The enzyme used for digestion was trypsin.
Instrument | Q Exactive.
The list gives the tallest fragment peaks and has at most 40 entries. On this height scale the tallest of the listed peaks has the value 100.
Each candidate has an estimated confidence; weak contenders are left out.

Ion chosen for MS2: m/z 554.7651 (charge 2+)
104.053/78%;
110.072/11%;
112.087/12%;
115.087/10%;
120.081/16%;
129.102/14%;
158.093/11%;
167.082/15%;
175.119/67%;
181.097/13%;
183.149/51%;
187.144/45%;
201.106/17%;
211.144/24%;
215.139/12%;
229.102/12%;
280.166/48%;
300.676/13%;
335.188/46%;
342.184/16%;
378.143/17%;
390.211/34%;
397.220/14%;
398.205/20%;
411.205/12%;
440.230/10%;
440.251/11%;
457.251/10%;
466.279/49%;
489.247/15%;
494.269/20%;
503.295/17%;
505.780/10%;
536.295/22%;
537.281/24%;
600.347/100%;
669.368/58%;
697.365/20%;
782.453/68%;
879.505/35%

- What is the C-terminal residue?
  That is arginine (R).

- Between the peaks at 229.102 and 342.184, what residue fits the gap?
  Peak-to-peak difference 113.082; matches leucine or isoleucine (L/I), residue mass 113.084.

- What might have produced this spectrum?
  MPLS(ph)PLSQR, probability 0.99

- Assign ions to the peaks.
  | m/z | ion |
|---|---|
| 175.119 | y1 +R |
| 390.211 | y3 +SQ |
| 503.295 | y4 +L |
| 600.347 | y5 +P |
| 300.676 | y5++ |
| 489.247 | y8++ +PLS(ph) |
| 229.102 | b2 +MP |
| 342.184 | b3 +L |
| 158.093 | y1-NH3 |
| 669.368 | y6-H3PO4 |
| 335.188 | y6-H3PO4++ |
| 782.453 | y7-H3PO4 |
| 879.505 | y8-H3PO4 |
| 440.251 | y8-H3PO4++ |
| 411.205 | b4-H3PO4 |
| 201.106 | a2 |
| 505.780 | precursor-H3PO4++ |
| 183.149 | int PL-CO |
| 211.144 | int PL |
| 378.143 | int PLS(ph) |
| 104.053 | immonium M |
| 112.087 | immonium R-NH3 |

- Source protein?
  NACHT domain-containing protein (NCU08565, Q7SB29), residues 1338 to 1346.

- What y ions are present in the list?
  y1, y3, y4, y5 and y8.